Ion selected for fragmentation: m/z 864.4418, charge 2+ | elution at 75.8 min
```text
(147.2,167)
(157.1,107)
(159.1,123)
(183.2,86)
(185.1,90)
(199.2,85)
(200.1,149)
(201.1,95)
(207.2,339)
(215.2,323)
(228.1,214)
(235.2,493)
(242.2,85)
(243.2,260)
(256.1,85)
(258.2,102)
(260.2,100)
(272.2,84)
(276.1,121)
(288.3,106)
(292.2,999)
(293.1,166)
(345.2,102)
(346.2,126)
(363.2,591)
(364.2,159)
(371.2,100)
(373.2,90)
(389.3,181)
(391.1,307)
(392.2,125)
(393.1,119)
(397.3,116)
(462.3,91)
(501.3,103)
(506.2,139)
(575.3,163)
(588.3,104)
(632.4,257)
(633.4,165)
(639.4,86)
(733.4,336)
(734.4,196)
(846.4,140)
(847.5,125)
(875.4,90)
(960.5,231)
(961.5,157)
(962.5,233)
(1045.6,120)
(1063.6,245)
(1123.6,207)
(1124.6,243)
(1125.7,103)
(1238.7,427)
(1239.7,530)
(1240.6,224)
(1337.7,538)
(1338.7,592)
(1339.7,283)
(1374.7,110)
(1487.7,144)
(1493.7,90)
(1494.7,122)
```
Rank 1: YAGVVDYNITGWLEK (prob. 99%)
Mods: none | Calculated monoisotopic mass: 1726.8566 Da | Explained intensity: 50% | Bonds covered: 13 of 14 | Cleavage: one end was not made by the enzyme | Order taken from the database: Y1-A2
Fragment annotation: 147.2 = y1; 159.1 = imm. W; 207.2 = a2; 235.2 = b2; 258.2 = y2-H2O; 276.1 = y2; 292.2 = b3; 363.2 = a4; 371.2 = y3-H2O; 373.2 = b4-H2O; 389.3 = y3; 391.1 = b4; 462.3 = a5; 575.3 = y4; 632.4 = y5; 733.4 = y6; 734.4 = y6 13C; 846.4 = y7; 960.5 = y8; 961.5 = y8 13C; 1123.6 = y9; 1238.7 = y10; 1337.7 = y11; 1493.7 = y13

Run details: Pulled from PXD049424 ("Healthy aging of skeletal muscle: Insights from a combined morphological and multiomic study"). Sample from Homo sapiens. Sample details: material: skeletal muscle biopsy; clinical group: healthy (no neuromuscular disorder); extract: whole tissue protein lysate, tryptic digest. The digesting enzyme was trypsin. The instrument was Orbitrap Fusion Lumos, and the fragmentation method was HCD. MS2 resolution: low (0.5 m/z tolerance).